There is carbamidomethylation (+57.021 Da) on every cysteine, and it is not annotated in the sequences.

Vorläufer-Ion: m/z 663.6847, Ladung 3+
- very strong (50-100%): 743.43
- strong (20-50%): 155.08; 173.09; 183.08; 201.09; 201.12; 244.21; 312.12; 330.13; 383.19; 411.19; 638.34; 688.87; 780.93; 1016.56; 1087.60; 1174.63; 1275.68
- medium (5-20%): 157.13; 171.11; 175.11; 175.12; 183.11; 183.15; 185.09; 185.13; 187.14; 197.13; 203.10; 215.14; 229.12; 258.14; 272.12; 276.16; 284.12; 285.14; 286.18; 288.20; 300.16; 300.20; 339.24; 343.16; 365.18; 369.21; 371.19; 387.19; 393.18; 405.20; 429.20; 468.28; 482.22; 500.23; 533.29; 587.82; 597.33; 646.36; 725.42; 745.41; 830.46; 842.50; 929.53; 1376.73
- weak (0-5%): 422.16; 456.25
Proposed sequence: EAEVAITTSASSVPIKEEK, 0.99
Modifications: none; Precursor error: +0.5 ppm; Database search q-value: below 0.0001; Protein match: Rab family GTPase (EHI_059670, B1N3J0); Position in protein: 522-540
What each peak is:
157.13  int AI-CO
171.11  int VA
173.09  a2
183.08  b2-H2O
185.13  int AI
187.14  int IT-CO
197.13  int VP
201.09  b2
201.12  int EV-CO
203.10  y3^2
215.14  int IT
229.12  int EV
258.14  y2-H2O
276.16  y2
286.18  int AIT
300.16  int AEV
312.12  b3-H2O
330.13  b3
339.24  int PIK
371.19  int AEVA
387.19  y3-H2O
405.20  y3
411.19  b4-H2O
429.20  b4
468.28  int PIKE
482.22  b5-H2O
500.23  b5
533.29  y4
587.82  y11^2
597.33  int PIKEE
638.34  y12^2
688.87  y13^2
725.42  y6-H2O
743.43  y6
745.41  y14^2
780.93  y15^2
830.46  y16^2
842.50  y7
929.53  y8
1016.56  y9
1087.60  y10
1174.63  y11
1275.68  y12
1376.73  y13

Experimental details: Material from Entamoeba histolytica HM-1:IMSS was analysed. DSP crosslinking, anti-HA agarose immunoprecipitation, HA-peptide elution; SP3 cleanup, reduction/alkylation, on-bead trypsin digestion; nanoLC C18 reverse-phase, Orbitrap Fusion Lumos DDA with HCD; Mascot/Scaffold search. Sample details: strain: HM-1:IMSS; material: trophozoites; genotype: empty vector (pEhEx-HA mock); treatment: DSP crosslinking; medium: BIS medium; extract: anti-HA co-immunoprecipitation eluate. The digesting enzyme was trypsin. The measurements were made on Orbitrap Fusion Lumos.